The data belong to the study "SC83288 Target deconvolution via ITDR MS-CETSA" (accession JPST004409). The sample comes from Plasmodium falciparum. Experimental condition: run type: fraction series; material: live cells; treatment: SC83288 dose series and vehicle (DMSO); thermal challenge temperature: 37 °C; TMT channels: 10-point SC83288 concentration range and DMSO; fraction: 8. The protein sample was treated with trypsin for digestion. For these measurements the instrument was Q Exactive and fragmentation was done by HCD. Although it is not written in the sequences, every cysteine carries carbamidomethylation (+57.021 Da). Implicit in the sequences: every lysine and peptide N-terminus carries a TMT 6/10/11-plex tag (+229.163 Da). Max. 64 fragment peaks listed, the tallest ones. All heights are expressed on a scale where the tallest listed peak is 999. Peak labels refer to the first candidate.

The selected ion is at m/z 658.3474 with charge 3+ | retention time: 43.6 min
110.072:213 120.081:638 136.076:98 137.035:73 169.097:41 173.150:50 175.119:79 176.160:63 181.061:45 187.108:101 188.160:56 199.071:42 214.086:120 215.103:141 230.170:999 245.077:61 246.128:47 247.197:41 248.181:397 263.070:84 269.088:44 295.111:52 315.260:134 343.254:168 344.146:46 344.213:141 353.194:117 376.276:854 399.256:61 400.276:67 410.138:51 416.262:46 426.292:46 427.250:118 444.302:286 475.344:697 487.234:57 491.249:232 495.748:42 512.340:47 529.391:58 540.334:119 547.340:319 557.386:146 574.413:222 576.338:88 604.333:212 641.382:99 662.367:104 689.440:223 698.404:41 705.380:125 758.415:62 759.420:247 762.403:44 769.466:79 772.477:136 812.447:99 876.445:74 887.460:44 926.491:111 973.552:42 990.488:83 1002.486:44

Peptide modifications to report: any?
Yes. The peptide carries the following: oxidation on M2 and oxidation on M9.

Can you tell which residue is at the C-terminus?
Lysine (K).

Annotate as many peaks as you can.
120.081 -> imm. F, 230.170 -> tag ion, 344.213 -> b1, 376.276 -> y1, 410.138 -> internal FM[+15.9949]D, 427.250 -> b2-CH4SO, 475.344 -> y2, 491.249 -> b2, 540.334 -> b3-CH4SO, 557.386 -> y3-NH3, 574.413 -> y3, 576.338 -> a3, 604.333 -> b3, 641.382 -> b4-CH4SO, 689.440 -> y4, 698.404 -> b5-CH4SO, 705.380 -> b4, 762.403 -> b5, 772.477 -> y5-CH4SO, 812.447 -> b6-CH4SO, 876.445 -> b6, 926.491 -> b7-CH4SO, 990.488 -> b7

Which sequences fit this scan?
NM[+15.9949]ITGNNFM[+15.9949]DVVK - 99%

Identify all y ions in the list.
y1, y2, y3 and y4.

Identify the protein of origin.
Merozoite surface protein 9 (MSP9, Q8I5D2), residues 299 to 311.

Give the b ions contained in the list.
b1, b2, b3, b4, b5, b6 and b7.

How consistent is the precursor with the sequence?
The error is +2.0 ppm, given a calculated m/z of 658.3461.